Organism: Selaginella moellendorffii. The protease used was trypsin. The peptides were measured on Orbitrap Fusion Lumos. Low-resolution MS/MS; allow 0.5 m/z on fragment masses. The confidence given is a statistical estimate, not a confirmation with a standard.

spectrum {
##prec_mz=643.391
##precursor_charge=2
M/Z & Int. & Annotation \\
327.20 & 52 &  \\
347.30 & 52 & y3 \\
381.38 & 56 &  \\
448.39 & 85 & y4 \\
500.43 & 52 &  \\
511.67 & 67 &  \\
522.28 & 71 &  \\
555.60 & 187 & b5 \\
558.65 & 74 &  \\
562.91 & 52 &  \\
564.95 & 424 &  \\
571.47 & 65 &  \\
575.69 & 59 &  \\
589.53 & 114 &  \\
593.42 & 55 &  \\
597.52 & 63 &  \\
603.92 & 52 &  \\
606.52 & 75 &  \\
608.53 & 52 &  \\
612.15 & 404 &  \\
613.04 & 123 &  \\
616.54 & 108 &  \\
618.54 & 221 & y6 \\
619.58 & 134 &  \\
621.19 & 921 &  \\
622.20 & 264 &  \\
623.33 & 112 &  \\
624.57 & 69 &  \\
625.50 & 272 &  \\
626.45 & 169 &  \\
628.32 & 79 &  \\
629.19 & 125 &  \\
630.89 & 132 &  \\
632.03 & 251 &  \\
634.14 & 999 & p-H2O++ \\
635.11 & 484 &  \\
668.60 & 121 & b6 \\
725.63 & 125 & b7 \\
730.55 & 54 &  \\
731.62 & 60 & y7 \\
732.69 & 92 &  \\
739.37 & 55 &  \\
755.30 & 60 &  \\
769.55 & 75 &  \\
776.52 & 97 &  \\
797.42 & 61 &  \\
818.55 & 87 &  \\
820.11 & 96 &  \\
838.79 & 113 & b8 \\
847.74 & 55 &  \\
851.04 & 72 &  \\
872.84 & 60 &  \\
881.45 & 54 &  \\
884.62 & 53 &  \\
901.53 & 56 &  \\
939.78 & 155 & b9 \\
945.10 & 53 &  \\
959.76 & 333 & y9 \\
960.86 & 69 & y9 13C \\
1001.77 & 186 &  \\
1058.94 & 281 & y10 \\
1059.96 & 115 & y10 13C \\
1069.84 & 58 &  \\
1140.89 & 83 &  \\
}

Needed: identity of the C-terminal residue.
Lysine [K].

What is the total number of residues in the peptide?
It has 12 residues.

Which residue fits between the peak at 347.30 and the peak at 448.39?
The gap amounts to 101.09; the matching residue is threonine (T) at residue mass 101.05.

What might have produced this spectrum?
* NLVDLIGITSIK [very strong]

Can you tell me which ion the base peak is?
m/z 634.14 is p-H2O++: the whole peptide after loss of water.

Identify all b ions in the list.
b5, b6, b7, b8 and b9.

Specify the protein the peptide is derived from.
SIT4 phosphatase-associated family protein (SELMODRAFT_269871, D8T8I5), residues 150 to 161 (shared; other genes: 1).

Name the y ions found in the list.
y3, y4, y6, y7, y9 and y10.